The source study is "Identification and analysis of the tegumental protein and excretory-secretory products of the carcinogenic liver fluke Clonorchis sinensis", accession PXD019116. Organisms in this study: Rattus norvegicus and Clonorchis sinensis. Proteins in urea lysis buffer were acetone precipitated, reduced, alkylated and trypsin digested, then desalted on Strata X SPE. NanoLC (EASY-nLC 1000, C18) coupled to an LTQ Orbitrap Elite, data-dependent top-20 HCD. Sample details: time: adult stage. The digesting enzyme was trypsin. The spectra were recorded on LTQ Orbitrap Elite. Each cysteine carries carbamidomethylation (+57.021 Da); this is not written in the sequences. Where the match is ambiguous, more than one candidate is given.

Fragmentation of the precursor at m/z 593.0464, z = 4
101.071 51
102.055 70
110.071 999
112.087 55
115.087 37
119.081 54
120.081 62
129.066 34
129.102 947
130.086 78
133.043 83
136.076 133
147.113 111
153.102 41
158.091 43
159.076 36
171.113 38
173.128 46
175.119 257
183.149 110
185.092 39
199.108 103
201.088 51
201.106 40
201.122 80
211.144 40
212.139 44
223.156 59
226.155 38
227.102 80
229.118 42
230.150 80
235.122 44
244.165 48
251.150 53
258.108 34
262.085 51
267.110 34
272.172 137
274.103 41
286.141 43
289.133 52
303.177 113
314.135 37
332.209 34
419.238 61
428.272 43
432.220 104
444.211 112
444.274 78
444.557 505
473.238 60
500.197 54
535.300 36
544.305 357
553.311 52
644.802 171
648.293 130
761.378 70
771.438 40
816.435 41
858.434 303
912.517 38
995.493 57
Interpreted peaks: y1+ (175.119); y2+ (303.177); y3+ (432.220); y5+ (648.293); y6+ (761.378); y7+ (858.434); y8+ (995.493); y1-NH3+ (158.091); b2-NH3+ (199.108); b3-NH3+ (286.141); internal SAD (274.103); internal PES (314.135); internal PESAD (500.197); Imm-Q (101.071); Imm-E (102.055); Imm-H (110.071); Imm-R-NH3 (112.087)
Likeliest peptide: KSSTTKPESADLEHPITDEQR (highly likely, 90%)
Modifications: none
Molecular formula: C98H161N29O39
Monoisotopic mass: 2368.1506 Da
Matched intensity: 36%
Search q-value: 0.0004
Source protein: Uncharacterized protein (CSKR_111624, A0A8T1MEF6)
Location: 114-134
Species: Clonorchis sinensis
Neutral mass: 2368.156 Da
Residues whose order the peaks leave open: K1-E13, T17-D18